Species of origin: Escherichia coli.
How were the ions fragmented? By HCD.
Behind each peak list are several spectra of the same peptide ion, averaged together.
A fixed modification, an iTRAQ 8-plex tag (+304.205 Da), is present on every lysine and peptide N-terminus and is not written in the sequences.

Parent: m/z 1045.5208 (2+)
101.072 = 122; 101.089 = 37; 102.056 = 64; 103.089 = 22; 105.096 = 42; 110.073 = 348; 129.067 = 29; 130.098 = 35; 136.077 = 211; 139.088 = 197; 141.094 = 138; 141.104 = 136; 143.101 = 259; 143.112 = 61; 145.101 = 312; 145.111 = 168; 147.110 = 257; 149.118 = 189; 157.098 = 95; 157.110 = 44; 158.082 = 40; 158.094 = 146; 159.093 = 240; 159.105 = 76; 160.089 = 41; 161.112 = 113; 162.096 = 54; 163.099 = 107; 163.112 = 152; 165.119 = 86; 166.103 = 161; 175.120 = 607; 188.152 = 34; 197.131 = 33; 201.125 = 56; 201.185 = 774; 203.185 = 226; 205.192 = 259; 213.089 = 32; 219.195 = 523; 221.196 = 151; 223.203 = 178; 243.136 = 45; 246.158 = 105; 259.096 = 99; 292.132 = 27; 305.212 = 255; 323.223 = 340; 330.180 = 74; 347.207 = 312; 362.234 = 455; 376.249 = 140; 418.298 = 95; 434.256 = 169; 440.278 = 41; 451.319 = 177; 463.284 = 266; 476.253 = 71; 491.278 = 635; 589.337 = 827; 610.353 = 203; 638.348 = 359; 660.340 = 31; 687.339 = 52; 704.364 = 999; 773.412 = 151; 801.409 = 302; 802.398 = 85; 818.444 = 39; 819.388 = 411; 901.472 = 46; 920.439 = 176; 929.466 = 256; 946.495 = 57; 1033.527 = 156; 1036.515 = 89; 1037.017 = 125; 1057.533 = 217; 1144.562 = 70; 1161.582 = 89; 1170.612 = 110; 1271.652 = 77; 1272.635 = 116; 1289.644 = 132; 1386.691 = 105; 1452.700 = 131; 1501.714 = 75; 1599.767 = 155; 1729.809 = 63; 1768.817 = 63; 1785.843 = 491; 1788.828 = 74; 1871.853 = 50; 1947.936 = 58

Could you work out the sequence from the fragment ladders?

At charge 2+, a precursor m/z of 1045.5208 gives a neutral mass of 2089.027 Da.

The y series goes from the C-terminus, and its starting value is water plus a proton (19.018):
y1 175.120: +156.102 = R
y2 246.158: +71.038 = A
y3 347.207: +101.049 = T
y4 476.253: +129.046 = E
y5 589.337: +113.084 = L/I
y6 704.364: +115.027 = D
y7 819.388: +115.024 = a mass that would fit D
y8 920.439: +101.051 = T
y9 1033.527: +113.088 = L/I
y10 1161.582: +128.055 = Q
y11 1289.644: +128.062 = Q
y12 1452.700: +163.056 = Y
y13 1599.767: +147.067 = F
From the final y ion to the whole peptide (MH+): 490.27 = tentatively W, or A + D, or E + G, after taking off the terminal +304.21, order unknown

From the N-terminus, the b series, with one proton (1.007) as its origin:
b1 362.234: +361.227 = G with the terminal +304.21
b2 491.278: +129.044 = E
b3 638.348: +147.070 = F
b4 801.409: +163.061 = Y
b5 929.466: +128.057 = Q
b6 1057.533: +128.067 = Q
b7 1170.612: +113.079 = L/I
b8 1271.652: +101.040 = T
b9 1386.691: +115.039 = a mass that would fit D
b10 1501.714: +115.023 = D

Sequence with mass gaps: GEFYQQLT{115.039}DLETAR. L is written for L/I.

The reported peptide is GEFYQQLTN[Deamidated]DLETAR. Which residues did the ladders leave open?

- N[Deamidated]: calculated 115.027, observed 115.039
Calculated mass 2089.027 Da; observed 2089.027 Da.

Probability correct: 0.99
Ions assigned: {"101.072": "imm(Q)", "102.056": "imm(E)", "136.077": "imm(Y)", "157.110": "y1-H2O", "158.094": "y1-NH3", "175.120": "y1", "243.136": "internal LE", "246.158": "y2", "292.132": "internal YQ", "305.212": "whole tag", "330.180": "y3-NH3", "347.207": "y3", "362.234": "b1", "463.284": "a2", "476.253": "y4", "491.278": "b2", "589.337": "y5", "610.353": "a3", "638.348": "b3", "687.339": "y6-NH3", "704.364": "y6", "773.412": "a4", "801.409": "b4", "819.388": "y7", "901.472": "a5", "920.439": "y8", "929.466": "b5", "1033.527": "y9", "1036.515": "precursor-H2O²⁺", "1037.017": "precursor-NH3²⁺", "1057.533": "b6", "1144.562": "y10-NH3", "1161.582": "y10", "1170.612": "b7", "1271.652": "b8", "1272.635": "y11-NH3", "1289.644": "y11", "1386.691": "b9", "1452.700": "y12", "1501.714": "b10", "1599.767": "y13"}